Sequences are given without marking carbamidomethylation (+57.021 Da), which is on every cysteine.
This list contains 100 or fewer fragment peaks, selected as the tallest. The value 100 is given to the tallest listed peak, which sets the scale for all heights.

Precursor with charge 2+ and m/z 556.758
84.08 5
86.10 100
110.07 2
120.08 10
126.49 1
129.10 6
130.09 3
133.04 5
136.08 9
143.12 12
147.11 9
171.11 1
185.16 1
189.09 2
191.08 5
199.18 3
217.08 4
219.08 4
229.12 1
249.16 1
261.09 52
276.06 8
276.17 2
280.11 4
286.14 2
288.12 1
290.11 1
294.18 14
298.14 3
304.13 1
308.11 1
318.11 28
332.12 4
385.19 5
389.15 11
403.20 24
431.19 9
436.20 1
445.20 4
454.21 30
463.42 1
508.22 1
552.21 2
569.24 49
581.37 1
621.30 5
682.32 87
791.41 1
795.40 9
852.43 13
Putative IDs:
1) YN(-17.03)GIIDCFK - 0.70
Observed mass: 1111.501 Da
Ions assigned: [(147.11, "y1"), (294.18, "y2"), (454.21, "y3"), (569.24, "y4"), (682.32, "y5"), (795.40, "y6"), (852.43, "y7"), (261.09, "b2"), (318.11, "b3"), (431.19, "b4"), (129.10, "y1-H2O"), (130.09, "y1-NH3"), (276.17, "y2-H2O"), (436.20, "y3-H2O"), (552.21, "y4-NH3"), (290.11, "a3"), (403.20, "a4"), (143.12, "int GI-CO"), (171.11, "int GI"), (229.12, "int ID"), (276.06, "int DC"), (280.11, "int CF-CO"), (308.11, "int CF"), (389.15, "int IDC"), (84.08, "immonium K-NH3"), (86.10, "immonium L/I"), (120.08, "immonium F"), (133.04, "immonium C(cam)"), (136.08, "immonium Y")]

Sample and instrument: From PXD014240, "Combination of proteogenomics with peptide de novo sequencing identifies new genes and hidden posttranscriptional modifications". Derived from Sordaria macrospora. Proteogenomics study refining the genome annotation of the model fungus Sordaria macrospora by combining database searches, six-frame translation and de novo peptide sequencing. Wild-type mycelium was grown in different media (BMM, CM, SWG) and for different times (2 to 7 days) to cover developmental and physiological states, including detection of A-to-I RNA editing events. Conditions of this sample: strain: R19027 (wild type); genotype: wild type; genome: PRJNA391581; material: mycelium; time: 7 days; medium: BMM liquid medium; method: trypsin digestion, pH 8. Proteolysis: trypsin.